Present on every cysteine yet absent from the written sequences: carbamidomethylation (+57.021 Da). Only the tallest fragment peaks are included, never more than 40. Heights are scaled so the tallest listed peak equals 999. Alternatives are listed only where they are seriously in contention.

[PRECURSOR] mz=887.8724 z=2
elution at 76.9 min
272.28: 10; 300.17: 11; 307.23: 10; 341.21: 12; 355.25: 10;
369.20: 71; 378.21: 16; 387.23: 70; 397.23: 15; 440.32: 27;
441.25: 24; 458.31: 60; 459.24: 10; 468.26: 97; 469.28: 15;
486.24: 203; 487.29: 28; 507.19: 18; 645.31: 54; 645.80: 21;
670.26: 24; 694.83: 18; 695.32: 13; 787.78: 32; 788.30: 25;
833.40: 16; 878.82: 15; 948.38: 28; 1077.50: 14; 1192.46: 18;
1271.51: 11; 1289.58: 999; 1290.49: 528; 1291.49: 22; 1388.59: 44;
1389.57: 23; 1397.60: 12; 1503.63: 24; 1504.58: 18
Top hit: SLADVPDEDYYEACK
Probability: 99%
Modified residues: only the fixed ones
Chemical formula: C76H111N17O30S
Monoisotopic mass: 1773.7403 Da
Bonds covered: 9 of 14
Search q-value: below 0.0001
Protein: DUF6815 domain-containing protein (AB1Y20_002247, A0AB34J8L2)
Residues: 447-461
Species: Prymnesium parvum
Observed mass: 1773.730 Da
Residues the ladder does not order: S1-L2, P6-E8, Y11-E12, C14-K15
What each peak is:
272.28: 10 ?; 300.17: 11 ?; 307.23: 10 y2; 341.21: 12 ?; 355.25: 10 ?;
369.20: 71 b4-18; 378.21: 16 y3; 387.23: 70 b4; 397.23: 15 ?; 440.32: 27 ?;
441.25: 24 ?; 458.31: 60 a5; 459.24: 10 ?; 468.26: 97 b5-18; 469.28: 15 b5-18 isotope;
486.24: 203 b5; 487.29: 28 b5 isotope; 507.19: 18 ?; 645.31: 54 y10^2; 645.80: 21 ?;
670.26: 24 y5; 694.83: 18 ?; 695.32: 13 ?; 787.78: 32 y13^2; 788.30: 25 ?;
833.40: 16 y6; 878.82: 15 ?; 948.38: 28 y7; 1077.50: 14 ?; 1192.46: 18 ?;
1271.51: 11 y10-18; 1289.58: 999 y10; 1290.49: 528 y10 isotope; 1291.49: 22 ?; 1388.59: 44 y11;
1389.57: 23 y11 isotope; 1397.60: 12 b12; 1503.63: 24 y12; 1504.58: 18 y12 isotope

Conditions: The sample derives from Prymnesium parvum. Recorded for this sample: strain: 12B1; material: lyophilized cell pellet; extract: tryptic peptides (urea/SDS lysate). Cleavage enzyme: trypsin. Instrument used: Orbitrap Fusion. Fragmentation used: CID. MS2 resolution: low (0.5 m/z tolerance).